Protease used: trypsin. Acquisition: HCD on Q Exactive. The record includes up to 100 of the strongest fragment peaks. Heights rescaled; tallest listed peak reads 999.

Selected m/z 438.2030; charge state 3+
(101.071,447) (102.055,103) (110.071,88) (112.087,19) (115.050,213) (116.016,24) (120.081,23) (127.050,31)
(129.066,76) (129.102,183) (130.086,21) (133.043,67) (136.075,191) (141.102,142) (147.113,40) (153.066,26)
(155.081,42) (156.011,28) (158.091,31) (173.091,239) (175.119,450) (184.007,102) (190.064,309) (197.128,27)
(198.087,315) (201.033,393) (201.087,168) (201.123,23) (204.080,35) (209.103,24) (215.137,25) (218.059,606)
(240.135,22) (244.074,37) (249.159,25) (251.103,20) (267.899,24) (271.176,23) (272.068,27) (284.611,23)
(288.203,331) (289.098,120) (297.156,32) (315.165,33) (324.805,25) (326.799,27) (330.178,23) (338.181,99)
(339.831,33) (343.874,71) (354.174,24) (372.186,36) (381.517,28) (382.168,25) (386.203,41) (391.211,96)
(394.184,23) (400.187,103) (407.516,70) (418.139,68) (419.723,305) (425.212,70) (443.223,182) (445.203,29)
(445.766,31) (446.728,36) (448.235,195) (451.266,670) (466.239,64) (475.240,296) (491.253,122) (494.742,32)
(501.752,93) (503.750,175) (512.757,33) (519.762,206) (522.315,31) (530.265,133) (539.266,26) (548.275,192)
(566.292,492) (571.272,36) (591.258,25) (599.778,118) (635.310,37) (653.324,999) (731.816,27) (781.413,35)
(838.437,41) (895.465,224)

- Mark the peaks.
  175.119 (y1 +R), 288.203 (y2 +I), 451.266 (y3 +Y), 566.292 (y4 +D), 653.324 (y5 +S), 895.465 (y6 +K[GG]), 448.235 (y6++), 512.757 (y7++ +E), 548.275 (y8++ +A), 218.059 (b2 +GC[Carbamidomethyl]), 289.098 (b3 +A), 418.139 (b4 +E), 158.091 (y1-NH3), 271.176 (y2-NH3), 635.310 (y5-H2O), 503.750 (y7-H2O++), 539.266 (y8-H2O++), 190.064 (a2), 173.091 (internal AE-CO), 201.087 (internal AE), 330.178 (internal K[GG]S), 354.174 (internal EK[GG]-H2O), 372.186 (internal EK[GG]), 425.212 (internal AEK[GG]-H2O), 443.223 (internal AEK[GG]), 445.203 (internal K[GG]SD), 102.055 (E immonium), 112.087 (R-NH3 immonium), 133.043 (C(cam) immonium), 136.075 (Y immonium)

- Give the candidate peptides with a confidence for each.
  GC[Carbamidomethyl]AEK[GG]SDYIR
Estimated confidence: 99%

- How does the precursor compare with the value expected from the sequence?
  The error is -0.4 ppm, given a calculated m/z of 438.2032.

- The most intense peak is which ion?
  Peak m/z 653.324 -> y5: the last 5 residues (SDYIR), charge 1+.